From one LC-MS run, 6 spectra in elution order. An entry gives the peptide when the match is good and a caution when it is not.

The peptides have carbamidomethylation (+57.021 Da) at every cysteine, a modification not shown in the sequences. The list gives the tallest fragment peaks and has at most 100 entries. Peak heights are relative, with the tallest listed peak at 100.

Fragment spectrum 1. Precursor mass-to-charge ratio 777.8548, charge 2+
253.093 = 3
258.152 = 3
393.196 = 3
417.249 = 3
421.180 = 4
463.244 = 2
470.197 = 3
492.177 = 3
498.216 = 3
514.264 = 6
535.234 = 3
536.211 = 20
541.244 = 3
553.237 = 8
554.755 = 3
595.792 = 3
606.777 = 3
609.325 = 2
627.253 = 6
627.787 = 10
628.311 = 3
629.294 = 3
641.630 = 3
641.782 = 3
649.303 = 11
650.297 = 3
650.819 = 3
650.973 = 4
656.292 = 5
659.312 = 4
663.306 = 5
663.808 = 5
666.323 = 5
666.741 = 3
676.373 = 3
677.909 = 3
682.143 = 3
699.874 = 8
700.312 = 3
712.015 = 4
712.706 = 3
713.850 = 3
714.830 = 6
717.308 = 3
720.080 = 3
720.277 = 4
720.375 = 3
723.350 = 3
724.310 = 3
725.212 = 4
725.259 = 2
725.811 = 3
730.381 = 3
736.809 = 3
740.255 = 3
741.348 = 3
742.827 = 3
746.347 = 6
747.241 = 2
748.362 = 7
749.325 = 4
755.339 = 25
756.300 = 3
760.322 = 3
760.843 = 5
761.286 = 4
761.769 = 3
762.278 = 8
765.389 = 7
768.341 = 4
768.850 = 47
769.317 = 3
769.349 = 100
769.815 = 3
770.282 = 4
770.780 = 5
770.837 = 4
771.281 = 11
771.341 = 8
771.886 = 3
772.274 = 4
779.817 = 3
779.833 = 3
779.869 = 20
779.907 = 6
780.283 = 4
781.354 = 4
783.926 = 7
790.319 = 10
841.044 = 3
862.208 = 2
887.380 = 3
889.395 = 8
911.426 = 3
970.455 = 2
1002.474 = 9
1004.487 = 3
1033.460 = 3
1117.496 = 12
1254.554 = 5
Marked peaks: none
Suggested sequence: no confident match
Observed mass: 1553.695 Da

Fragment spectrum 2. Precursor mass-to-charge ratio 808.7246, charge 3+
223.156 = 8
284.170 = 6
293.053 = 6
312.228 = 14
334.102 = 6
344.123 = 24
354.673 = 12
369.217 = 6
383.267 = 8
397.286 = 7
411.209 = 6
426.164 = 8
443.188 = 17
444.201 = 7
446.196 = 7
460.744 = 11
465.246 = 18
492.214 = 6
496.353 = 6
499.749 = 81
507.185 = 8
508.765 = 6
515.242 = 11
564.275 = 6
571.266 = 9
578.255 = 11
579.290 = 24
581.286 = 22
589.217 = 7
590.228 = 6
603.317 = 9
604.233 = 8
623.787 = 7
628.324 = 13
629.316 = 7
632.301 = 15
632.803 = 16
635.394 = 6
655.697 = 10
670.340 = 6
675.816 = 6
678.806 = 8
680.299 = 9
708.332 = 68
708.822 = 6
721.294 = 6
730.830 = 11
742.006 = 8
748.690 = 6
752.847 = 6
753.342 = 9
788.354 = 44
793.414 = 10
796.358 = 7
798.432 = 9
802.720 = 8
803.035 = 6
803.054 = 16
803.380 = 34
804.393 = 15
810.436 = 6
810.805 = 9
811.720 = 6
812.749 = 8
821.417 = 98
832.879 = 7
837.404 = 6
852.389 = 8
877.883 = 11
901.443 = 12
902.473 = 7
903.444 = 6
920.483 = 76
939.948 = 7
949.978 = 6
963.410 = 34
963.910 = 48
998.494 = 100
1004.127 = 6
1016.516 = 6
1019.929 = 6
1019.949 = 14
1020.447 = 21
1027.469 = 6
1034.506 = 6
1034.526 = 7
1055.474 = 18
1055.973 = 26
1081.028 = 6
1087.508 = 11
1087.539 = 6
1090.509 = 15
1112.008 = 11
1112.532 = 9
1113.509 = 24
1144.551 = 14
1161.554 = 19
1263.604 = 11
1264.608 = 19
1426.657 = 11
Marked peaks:
ion	m/z
a2	223.156
y2	284.170
internal-NND	344.123
b6++	354.673
y3	444.201
b4	465.246
y8++	499.749
internal-NNDY	507.185
y4	515.242
b5	579.290
y9++	581.286
y5	628.324
b6	708.332
y12++	752.847
y12++ iso1	753.342
y6	788.354
y7	901.443
y8	998.494
y9	1161.554
Suggested sequence: HIDVNEPINNDYPLCIACHK at M+2
Assignment confidence: favoured
Other candidates: HIDVNEIPNNDYPLCIACHK at M+2, outside chance
These differ by one swap of neighbours.
Observed mass: 2423.152 Da (M+2 peak)

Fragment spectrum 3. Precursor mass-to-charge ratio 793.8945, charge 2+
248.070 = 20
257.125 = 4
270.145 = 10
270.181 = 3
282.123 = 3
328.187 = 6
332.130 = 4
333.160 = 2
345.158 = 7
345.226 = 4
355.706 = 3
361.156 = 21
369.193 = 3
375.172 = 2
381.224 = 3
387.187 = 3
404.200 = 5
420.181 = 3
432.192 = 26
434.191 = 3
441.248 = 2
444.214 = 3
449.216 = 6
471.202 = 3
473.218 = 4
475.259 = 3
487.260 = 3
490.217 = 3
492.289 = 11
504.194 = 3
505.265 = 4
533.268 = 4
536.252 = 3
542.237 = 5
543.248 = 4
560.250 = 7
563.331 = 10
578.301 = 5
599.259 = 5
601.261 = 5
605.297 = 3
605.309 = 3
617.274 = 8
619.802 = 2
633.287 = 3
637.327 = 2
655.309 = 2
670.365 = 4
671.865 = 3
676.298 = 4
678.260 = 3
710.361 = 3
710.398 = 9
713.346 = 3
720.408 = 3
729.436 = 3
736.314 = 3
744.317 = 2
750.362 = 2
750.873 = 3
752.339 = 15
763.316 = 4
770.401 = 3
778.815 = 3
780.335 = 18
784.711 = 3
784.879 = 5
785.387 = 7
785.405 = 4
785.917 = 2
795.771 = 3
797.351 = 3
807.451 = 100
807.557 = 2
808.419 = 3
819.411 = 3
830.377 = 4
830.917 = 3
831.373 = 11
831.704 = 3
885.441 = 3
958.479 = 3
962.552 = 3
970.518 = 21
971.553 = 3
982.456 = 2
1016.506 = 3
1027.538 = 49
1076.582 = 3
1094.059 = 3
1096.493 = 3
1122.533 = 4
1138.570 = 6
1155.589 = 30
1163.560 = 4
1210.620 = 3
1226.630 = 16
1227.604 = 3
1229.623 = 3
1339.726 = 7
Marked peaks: none
Suggested sequence: no reliable match
Observed mass: 1585.774 Da

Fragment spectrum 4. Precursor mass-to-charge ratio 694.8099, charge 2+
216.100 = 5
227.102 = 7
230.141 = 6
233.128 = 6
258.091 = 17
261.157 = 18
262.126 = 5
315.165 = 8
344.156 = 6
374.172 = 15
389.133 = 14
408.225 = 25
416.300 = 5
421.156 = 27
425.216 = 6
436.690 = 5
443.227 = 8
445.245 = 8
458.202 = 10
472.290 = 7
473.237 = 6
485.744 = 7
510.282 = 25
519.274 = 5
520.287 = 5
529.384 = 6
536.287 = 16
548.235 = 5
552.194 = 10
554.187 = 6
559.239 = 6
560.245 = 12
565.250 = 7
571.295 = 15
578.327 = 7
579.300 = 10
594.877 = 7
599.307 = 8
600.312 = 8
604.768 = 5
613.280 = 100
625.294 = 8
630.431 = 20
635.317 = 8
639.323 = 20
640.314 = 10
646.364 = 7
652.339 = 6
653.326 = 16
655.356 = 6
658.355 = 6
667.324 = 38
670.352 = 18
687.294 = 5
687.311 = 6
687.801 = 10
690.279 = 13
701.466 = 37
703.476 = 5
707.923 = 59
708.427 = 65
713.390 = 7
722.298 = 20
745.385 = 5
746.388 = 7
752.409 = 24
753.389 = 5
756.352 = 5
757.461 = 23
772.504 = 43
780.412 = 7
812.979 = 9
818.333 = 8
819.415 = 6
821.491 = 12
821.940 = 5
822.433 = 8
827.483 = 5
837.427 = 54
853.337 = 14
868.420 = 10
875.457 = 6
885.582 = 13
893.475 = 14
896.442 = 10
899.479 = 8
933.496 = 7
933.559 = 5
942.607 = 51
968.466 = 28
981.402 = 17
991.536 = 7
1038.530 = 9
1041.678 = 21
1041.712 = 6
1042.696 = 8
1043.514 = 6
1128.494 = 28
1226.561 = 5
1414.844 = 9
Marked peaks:
ion	m/z
a2	233.128
y2	261.157
internal-PCM	389.133
y3	408.225
b3	421.156
y4	536.287
b4	552.194
internal-PCMGI	559.239
y10-NH3++	604.768
y10++	613.280
y5	667.324
internal-PCMGIM	690.279
b6	722.298
y6	780.412
y7	837.427
b7	853.337
y8	968.466
b8	981.402
y9	1128.494
Suggested sequence: YPCMGIMQFNK
Assignment confidence: secure
Modifications: only the fixed ones | Bond coverage: 9 of 10 | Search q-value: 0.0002 | Observed mass: 1387.605 Da | Peptide ends: one end was not made by the enzyme | Order not shown by the fragments: N10-K11

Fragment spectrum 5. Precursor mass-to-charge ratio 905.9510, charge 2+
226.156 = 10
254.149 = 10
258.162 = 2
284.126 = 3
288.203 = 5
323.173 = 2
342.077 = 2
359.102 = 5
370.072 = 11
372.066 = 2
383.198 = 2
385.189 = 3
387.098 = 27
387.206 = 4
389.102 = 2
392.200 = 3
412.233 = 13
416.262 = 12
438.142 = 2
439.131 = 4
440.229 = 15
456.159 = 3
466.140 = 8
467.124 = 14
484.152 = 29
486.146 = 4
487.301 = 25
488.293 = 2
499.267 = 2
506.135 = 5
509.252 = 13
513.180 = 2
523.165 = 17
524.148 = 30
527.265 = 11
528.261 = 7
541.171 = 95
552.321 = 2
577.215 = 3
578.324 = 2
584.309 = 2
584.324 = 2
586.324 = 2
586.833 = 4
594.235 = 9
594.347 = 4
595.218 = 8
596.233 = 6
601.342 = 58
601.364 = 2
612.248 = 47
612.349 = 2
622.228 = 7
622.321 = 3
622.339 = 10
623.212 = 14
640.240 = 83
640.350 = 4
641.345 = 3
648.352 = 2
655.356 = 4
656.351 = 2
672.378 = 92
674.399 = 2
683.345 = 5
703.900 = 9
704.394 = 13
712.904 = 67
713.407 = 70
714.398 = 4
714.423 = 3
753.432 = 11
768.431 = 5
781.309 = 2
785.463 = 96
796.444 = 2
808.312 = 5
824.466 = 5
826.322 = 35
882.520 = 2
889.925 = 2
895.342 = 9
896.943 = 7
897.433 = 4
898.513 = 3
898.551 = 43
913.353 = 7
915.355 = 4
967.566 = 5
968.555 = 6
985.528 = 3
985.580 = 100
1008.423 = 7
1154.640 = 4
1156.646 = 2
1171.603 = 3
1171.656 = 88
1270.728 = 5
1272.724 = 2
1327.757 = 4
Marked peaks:
ion	m/z
internal-PGV	254.149
internal-EPG	284.126
y2	288.203
a3	359.102
b3-NH3	370.072
b3	387.098
internal-WSL	387.206
y3	416.262
internal-PGVW	440.229
b4-H2O	466.140
b4-NH3	467.124
b4	484.152
y4	487.301
a5	513.180
b5-H2O	523.165
b5-NH3	524.148
internal-PGVWS	527.265
b5	541.171
y5	601.342
a6	612.248
b6-H2O	622.228
b6-NH3	623.212
b6	640.240
internal-PGVWSL	640.350
y6-NH3	655.356
y6	672.378
y13-H2O++	703.900
y13-NH3++	704.394
y13++	712.904
y13++ iso1	713.407
y7-NH3	768.431
y7	785.463
b7-H2O	808.312
b7	826.322
b8-H2O	895.342
prec-H2O++	896.943
prec-NH3++	897.433
y8	898.551
b8	913.353
y9-H2O	967.566
y9-NH3	968.555
y9	985.580
b9-H2O	1008.423
y10-NH3	1154.640
y10	1171.656
y11	1270.728
y12	1327.757
Suggested sequence: CN[Ammonia-loss]EPGVWSLLANAQIR
Assignment confidence: outside chance
Other candidates: CN[Ammonia-loss]EPGVWSILANAQIR, outside chance
I/L variants: identical fragment masses.
Observed mass: 1809.887 Da

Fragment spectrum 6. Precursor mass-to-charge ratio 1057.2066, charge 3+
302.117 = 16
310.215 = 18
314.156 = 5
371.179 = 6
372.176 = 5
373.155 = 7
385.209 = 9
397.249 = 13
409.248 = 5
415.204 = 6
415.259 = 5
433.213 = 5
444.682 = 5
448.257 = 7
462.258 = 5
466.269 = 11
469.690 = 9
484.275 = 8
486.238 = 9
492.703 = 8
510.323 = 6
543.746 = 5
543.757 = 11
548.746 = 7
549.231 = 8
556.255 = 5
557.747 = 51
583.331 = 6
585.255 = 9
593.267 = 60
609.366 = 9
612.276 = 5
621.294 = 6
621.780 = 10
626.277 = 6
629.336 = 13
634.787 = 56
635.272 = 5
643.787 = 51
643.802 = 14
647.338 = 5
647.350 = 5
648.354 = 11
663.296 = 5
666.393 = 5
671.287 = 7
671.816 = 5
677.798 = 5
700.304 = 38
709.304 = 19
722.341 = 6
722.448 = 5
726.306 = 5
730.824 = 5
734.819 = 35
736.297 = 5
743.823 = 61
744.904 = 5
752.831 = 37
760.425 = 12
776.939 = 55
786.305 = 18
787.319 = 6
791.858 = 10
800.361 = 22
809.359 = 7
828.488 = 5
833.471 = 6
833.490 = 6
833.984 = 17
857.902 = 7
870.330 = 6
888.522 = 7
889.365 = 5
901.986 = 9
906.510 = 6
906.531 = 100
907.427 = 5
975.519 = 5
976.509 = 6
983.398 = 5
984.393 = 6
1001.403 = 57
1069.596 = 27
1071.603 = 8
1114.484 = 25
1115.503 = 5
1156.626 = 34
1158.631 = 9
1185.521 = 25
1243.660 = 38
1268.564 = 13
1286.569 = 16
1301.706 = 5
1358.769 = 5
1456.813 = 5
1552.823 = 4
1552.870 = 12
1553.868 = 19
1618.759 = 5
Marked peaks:
ion	m/z
internal-LPV	310.215
b3	373.155
internal-PSLS	385.209
internal-PVLS	397.249
y3	409.248
internal-PVLSS	484.275
y5	609.366
internal-PVLSSY	647.338
y6	722.448
y14++	776.939
b7	787.319
y15++	833.471
y8-H2O	888.522
y8	906.531
b9-NH3	983.398
b9-NH3 iso1	984.393
y9	1069.596
y10	1156.626
y11	1243.660
y14	1552.870
y14 iso1	1553.868
Suggested sequence: CP[Oxidation]VNANDVNTAVMTLPVLSSYPSLSLYVK at M+1
Assignment confidence: uncertain
Other candidates: CPVNANDVN[Deamidated]TAVM[Oxidation]TLPVLSSYPSLSLYVK, outside chance; CPVNAN[Deamidated]DVNTAVM[Oxidation]TLPVLSSYPSLSLYVK, outside chance; CPVN[Deamidated]ANDVNTAVM[Oxidation]TLPVLSSYPSLSLYVK, outside chance
Observed mass: 3168.598 Da (M+1 peak)

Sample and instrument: Sample origin: Adineta vaga. Bdelloid rotifer Adineta vaga was exposed to X-ray radiation and its soluble proteome was compared with non-irradiated animals at several times after irradiation. The aim was to find proteins induced by ionizing radiation, such as a horizontally acquired DNA ligase. The protease here was trypsin. These spectra were measured on timsTOF Pro.